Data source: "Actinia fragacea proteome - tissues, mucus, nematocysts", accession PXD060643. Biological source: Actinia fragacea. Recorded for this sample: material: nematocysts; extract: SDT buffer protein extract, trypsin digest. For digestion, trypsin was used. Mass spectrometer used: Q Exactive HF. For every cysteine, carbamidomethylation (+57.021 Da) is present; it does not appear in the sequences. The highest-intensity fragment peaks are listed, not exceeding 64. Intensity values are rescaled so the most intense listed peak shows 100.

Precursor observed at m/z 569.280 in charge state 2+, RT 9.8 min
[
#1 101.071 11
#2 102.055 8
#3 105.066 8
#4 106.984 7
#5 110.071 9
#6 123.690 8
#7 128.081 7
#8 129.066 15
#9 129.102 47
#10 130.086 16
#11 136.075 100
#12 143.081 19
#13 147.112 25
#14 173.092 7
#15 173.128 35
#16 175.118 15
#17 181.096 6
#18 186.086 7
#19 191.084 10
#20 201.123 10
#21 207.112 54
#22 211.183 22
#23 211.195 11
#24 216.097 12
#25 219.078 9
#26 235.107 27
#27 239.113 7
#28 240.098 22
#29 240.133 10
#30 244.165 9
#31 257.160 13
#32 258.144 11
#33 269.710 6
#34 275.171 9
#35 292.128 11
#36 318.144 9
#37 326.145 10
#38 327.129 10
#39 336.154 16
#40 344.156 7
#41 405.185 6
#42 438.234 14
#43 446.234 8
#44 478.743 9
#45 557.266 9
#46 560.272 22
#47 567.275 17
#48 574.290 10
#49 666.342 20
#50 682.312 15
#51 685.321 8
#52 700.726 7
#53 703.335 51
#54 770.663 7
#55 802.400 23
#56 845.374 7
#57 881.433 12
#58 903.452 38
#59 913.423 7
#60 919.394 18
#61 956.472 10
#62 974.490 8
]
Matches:
1) QQSQVEYQK: almost certain, 99%
Mods: none
Chemical formula: C48H76N14O18
Calculated monoisotopic mass: 1136.5462 Da
Share of listed intensity explained: 41%
Annotation: y1 +K 147.112; y2 +Q 275.171; y3 +Y 438.234; y4 +E 567.275; y5 +V 666.342; y7 +SQ 881.433; b3 +QQS 344.156; y1-H2O 129.102; y1-NH3 130.086; y2-H2O 257.160; y2-NH3 258.144; b2-H2O 239.113; b2-NH3 240.098; b3-H2O 326.145; b3-NH3 327.129; b6-H2O 682.312; b7-H2O 845.374; a1 101.071; parent-H2O²⁺ 560.272; imm. E 102.055; imm. Y 136.075